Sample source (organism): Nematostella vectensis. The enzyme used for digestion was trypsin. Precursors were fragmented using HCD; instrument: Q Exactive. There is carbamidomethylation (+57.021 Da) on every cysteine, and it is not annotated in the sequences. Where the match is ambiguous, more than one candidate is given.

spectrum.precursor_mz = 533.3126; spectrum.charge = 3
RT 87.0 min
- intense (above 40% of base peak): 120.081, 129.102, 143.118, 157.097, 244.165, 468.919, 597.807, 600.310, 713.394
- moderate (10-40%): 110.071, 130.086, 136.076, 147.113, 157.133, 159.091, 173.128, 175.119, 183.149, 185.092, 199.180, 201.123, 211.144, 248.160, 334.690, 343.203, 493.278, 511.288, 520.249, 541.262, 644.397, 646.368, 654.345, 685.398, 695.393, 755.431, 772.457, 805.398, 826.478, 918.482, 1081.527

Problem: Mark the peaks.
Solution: 129.102 -> y1-H2O, 130.086 -> y1-NH3, 147.113 -> y1, 173.128 -> a2, 201.123 -> b2, 244.165 -> y2, 600.310 -> b5, 644.397 -> y6, 685.398 -> a6, 713.394 -> b6, 755.431 -> y7-NH3, 772.457 -> y7, 826.478 -> b7

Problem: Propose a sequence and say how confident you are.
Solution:
* SIRDQLIQSVTIPK (almost certain)

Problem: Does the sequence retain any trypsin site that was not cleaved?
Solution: The number of missed sites is 1: after R3.

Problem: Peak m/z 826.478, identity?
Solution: mz=826.478; ion=b7; description=the first 7 residues (SIRDQLI), charge 1+